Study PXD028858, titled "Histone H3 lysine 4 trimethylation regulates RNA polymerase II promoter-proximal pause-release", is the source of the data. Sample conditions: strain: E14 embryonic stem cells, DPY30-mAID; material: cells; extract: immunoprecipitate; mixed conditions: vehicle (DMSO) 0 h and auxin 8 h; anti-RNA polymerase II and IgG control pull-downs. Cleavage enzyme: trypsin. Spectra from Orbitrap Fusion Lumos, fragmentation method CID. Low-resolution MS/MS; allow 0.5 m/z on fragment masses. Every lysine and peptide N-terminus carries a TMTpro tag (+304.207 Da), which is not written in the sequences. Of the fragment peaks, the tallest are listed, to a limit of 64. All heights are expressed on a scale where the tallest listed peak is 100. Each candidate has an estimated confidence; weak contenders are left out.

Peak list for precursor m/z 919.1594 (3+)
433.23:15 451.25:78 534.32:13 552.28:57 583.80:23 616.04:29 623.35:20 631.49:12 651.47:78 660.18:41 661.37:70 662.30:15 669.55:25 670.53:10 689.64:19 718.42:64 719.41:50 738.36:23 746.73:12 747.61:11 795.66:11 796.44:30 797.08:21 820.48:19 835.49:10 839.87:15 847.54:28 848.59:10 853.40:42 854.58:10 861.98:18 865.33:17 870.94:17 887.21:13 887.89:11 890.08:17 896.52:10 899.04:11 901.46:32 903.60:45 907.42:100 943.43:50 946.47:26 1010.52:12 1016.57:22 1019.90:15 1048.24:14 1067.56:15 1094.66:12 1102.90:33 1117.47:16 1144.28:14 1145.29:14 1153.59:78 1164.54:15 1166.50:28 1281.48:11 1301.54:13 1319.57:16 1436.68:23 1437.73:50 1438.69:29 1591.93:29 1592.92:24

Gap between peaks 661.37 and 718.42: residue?
Observed difference: 57.05. Matching residue: glycine (G). Residue mass: 57.02.

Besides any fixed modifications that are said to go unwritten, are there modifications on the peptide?
None.

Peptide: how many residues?
Its length is 19 residues.

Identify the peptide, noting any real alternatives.
QVVEQDNLFDVSTEEGPIK
ID confidence: 99%
Alternatives: -

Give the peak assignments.
b_1+	433.23
y_1+	451.25
y_9-H2O++	623.35
b_3+	631.49
y_3+	661.37
y_3+ isotope	662.30
b_9++ or y_10++	689.64
y_4+	718.42
b_10++	746.73
b_11++	796.44
b_12++	839.87
y_5+	847.54
y_5+ isotope	848.59
b_15-H2O++	1010.52
b_16++	1048.24
b_7+	1117.47
y_8+	1164.54
b_11+	1591.93
b_11+ isotope	1592.92